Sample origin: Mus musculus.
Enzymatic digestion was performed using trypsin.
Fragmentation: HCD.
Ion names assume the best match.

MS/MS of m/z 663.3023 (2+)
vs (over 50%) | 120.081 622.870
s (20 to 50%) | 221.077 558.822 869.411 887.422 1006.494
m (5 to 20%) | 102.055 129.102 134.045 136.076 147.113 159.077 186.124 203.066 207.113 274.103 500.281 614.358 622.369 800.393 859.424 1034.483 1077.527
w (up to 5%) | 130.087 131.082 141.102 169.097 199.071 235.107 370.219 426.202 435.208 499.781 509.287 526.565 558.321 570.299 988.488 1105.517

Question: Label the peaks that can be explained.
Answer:
mz,ion
102.055,Imm-E
120.081,Imm-F
131.082,int AS-CO
134.045,y1
159.077,int AS
186.124,a2
203.066,y2-H2O
207.113,int SF-CO
221.077,y2
235.107,int SF
274.103,y3-H2O
370.219,b3
435.208,b8-H2O^2
570.299,b5
800.393,b7
859.424,a8
869.411,b8-H2O
887.422,b8
1006.494,a9
1034.483,b9
1077.527,a10
1105.517,b10

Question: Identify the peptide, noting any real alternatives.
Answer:
  NVREATESFASD: near certain

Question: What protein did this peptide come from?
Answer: Pyruvate kinase PKM (Pkm, P52480), residues 90 to 101.

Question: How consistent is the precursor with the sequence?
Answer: The calculated m/z equals 663.3020; accordingly, the error equals +0.4 ppm.

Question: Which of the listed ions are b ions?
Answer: b3, b5, b7, b8, b9 and b10.